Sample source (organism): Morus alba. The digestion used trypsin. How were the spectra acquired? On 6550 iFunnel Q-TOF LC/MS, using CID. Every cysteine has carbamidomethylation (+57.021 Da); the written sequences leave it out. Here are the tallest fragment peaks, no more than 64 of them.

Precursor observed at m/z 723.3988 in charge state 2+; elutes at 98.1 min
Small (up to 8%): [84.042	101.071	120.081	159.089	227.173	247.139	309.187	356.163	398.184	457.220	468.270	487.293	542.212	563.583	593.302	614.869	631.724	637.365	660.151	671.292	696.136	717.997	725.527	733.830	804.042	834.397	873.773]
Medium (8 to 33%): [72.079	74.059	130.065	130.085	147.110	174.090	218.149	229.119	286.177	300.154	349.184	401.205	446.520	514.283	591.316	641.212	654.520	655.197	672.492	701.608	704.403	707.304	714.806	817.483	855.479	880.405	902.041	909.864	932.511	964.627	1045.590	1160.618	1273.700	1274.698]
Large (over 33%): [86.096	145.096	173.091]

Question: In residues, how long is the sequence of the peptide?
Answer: 13 residues in total.

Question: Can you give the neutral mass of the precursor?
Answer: Subtract 1.00728 from the m/z and multiply the result by 2: 1444.783 Da.

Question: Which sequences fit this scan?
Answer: TALDLDLLEIMAK (secure)

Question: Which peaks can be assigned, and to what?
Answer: 86.096 immonium L/I | 173.091 b2 | 145.096 a2 | 932.511 y8 | 1160.618 y10 | 401.205 b4 | 286.177 b3 | 74.059 a1 | 218.149 y2 | 591.316 y5 | 229.119 int LD | 349.184 y3 | 130.085 y1-17 | 514.283 b5 | 817.483 y7 | 1274.698 y11 M+1 | 1045.590 y9 | 300.154 int ALD | 147.110 y1 | 704.403 y6 | 1273.700 y11 | 855.479 b8 | 227.173 int LL | 637.365 y11^2

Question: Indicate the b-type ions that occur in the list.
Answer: b2, b3, b4, b5 and b8.